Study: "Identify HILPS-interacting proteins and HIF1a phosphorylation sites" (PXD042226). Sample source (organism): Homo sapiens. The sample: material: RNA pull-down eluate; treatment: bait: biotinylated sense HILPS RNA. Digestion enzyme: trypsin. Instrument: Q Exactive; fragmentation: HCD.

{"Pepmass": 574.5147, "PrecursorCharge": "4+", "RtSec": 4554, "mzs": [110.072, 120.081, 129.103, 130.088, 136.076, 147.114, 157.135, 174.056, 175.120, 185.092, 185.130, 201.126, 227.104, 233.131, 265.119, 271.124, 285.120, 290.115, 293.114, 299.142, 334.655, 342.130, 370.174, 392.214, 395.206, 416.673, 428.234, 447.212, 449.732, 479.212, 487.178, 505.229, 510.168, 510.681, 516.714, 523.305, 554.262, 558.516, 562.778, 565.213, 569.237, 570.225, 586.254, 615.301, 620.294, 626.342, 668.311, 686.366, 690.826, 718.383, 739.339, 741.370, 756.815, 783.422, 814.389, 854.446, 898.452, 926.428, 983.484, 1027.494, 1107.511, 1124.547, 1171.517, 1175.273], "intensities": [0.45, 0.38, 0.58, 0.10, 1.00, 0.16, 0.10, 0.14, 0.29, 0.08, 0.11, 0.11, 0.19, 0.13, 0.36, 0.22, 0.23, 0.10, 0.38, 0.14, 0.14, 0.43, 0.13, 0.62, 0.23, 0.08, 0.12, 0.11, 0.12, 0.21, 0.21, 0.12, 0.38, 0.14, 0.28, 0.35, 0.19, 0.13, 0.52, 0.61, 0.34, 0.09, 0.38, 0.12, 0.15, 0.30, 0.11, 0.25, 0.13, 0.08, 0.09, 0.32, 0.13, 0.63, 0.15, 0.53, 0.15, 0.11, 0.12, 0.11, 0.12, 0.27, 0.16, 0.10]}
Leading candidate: HM(ox)FHVAW(diox)VDPEDPYKGYR (80%)
Explained peaks: 110.072 = imm H, 120.081 = imm F, 136.076 = imm Y, 175.120 = y1, 227.104 = PE internal, 285.120 = b4²⁺, 290.115 = AW(diox) internal, 334.655 = b5²⁺, 370.174 = b6²⁺, 392.214 = y6²⁺, 395.206 = y3, 449.732 = y7²⁺, 479.212 = b7²⁺, 523.305 = y4, 554.262 = y9-NH3²⁺, 558.516 = parent-CH4SO⁴⁺, 562.778 = y9²⁺, 569.237 = b4, 586.254 = b9²⁺, 620.294 = y10²⁺, 668.311 = b5, 686.366 = y5, 739.339 = b6, 756.815 = b12²⁺, 783.422 = y6, 814.389 = y13²⁺, 898.452 = y7, 1027.494 = y8, 1107.511 = y9-NH3, 1124.547 = y9, 1171.517 = b9